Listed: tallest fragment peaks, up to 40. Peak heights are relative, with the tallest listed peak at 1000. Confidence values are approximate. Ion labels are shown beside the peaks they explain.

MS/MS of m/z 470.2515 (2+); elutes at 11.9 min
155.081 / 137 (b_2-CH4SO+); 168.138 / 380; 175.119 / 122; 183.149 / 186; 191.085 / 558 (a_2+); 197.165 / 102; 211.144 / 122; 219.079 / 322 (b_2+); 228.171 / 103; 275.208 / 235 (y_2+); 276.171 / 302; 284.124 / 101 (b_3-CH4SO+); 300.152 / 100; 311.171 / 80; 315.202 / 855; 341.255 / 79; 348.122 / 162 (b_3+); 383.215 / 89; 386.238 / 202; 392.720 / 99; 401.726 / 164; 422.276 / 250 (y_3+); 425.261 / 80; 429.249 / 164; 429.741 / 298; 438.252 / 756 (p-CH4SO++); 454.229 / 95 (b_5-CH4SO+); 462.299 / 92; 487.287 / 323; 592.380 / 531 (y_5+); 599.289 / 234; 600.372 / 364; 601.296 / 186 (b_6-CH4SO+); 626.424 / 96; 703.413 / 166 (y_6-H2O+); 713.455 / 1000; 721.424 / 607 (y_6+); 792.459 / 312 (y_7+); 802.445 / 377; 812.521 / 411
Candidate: M[Oxidation]AEGIFKK, 0.99
Mods: oxidation on M1
Chemical formula: C42H70N10O12S
Mass error: -1.2 ppm
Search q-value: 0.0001
Residues whose order the peaks leave open: G4-I5
Further peaks fit a co-eluting peptide: KVIITAPAK, 2+, precursor 470.81. Ions: b_2+ 228.171, y_3+ 315.202, b_3+ 341.255, y_4+ 386.238, y_5+ 487.287, y_6+ 600.372, b_6+ 626.424, y_7+ 713.455, y_8+ 812.521

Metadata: Sample source (organism): Nicotiana benthamiana. The study asks how TOR kinase regulates the chloroplast ppGpp synthase RSH3. Proteomic runs in Nicotiana benthamiana leaves test proximity labelling of proteins by TurboID-LST8 against a TurboID-YFP control (with or without co-expressed RSH3-GFP, 30 min or 2 h biotin). They also map phosphosites on immunoprecipitated RSH3 N-terminal region-GFP after TOR inhibition with AZD-8055 or a mock control. Recorded for this sample: material: leaf; treatment: biotin labelling; extract: streptavidin enrichment of biotinylated proteins. Protease: trypsin. Acquisition: HCD on Q Exactive.